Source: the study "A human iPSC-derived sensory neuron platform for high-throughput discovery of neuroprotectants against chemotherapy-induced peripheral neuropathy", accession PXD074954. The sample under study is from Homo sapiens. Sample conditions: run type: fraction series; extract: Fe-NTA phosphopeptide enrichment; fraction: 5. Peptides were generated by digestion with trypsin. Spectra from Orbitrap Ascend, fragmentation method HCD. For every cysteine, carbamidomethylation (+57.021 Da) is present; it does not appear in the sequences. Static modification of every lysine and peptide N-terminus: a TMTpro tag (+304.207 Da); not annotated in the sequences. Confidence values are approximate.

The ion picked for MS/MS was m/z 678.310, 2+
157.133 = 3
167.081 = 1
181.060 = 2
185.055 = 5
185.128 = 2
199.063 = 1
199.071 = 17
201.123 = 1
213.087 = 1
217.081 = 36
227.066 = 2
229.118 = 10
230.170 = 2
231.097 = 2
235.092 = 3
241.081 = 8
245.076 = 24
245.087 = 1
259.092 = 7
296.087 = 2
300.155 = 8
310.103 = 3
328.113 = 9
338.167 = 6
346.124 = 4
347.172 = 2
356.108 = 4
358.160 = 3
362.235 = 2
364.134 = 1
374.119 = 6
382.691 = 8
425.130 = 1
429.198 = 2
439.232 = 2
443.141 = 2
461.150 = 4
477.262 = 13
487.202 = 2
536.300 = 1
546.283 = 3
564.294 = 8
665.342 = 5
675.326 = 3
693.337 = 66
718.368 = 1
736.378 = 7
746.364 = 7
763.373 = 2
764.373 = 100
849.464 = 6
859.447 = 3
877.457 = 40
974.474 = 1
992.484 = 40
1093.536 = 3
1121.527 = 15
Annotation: 157.13: internal-AL-CO, 185.13: internal-AL, 201.12: internal-LD-CO, 217.08: y2-H2O, 227.07: internal-DE-H2O, 229.12: internal-LD, 231.10: internal-EE-CO, 235.09: y2, 241.08: internal-EE-H2O, 245.08: internal-DE, 259.09: internal-EE, 300.16: internal-ALD, 346.12: y3-H2O, 356.11: internal-DEE-H2O, 358.16: internal-LDE, 362.24: b1, 364.13: y3, 374.12: internal-DEE, 429.20: internal-EALD, 461.15: y4-H2O, 477.26: b2, 487.20: internal-LDEE, 536.30: a3, 546.28: b3-H2O, 564.29: b3, 665.34: a4, 675.33: b4-H2O, 693.34: b4, 736.38: a5, 746.36: b5-H2O, 764.37: b5, 849.46: a6, 859.45: b6-H2O, 877.46: b6, 974.47: b7-H2O, 992.48: b7, 1093.54: a8, 1121.53: b8
Suggested sequence: GDSEALDEES - 99%
Modifications: only the fixed ones | Intensity explained: 87% | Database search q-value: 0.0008 | Protein match: Hepatoma-derived growth factor-related protein 2 (HDGFL2, Q7Z4V5) | Stretches of unproven order: E9-S10